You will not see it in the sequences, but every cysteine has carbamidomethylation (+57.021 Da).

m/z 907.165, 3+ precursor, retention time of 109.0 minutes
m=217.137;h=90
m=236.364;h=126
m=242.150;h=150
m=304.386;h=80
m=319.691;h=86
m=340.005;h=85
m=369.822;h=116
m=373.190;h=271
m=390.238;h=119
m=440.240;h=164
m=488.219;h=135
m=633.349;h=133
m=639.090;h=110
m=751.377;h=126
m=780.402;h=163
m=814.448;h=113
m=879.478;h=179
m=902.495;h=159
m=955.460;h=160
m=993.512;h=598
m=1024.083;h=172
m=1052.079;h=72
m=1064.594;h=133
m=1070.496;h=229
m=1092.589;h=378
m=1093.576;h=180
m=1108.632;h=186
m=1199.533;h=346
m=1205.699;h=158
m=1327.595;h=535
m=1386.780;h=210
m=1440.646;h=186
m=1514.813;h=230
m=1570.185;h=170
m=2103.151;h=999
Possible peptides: {"RVVYDFVNVIQGDATLNQALIKDK": "90%"}
Modified residues: none; Elemental formula: C122H199N33O37; Calculated mass: 2718.4705 Da; Bonds covered: 7 of 23; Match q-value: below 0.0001
Labelled peaks: b8 993.512, b9 1092.589, y14 1514.813, y13 1386.780, b7 879.478, b7^2+ 440.240, b6 780.402, a9 1064.594, y3 390.238, y15^2+ 814.448
Looks chimeric with: MLQLQEDGFSVNFER, charge 2, m/z 906.93; its peaks: b3 373.190, y6 751.377, y8 955.460, y9 1070.496, y10 1199.533, y11 1327.595

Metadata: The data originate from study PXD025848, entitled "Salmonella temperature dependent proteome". Sample: Salmonella enterica subsp. enterica serovar Typhimurium str. 14028S. Proteins were cut into peptides with trypsin. Acquisition instrument: Q Exactive.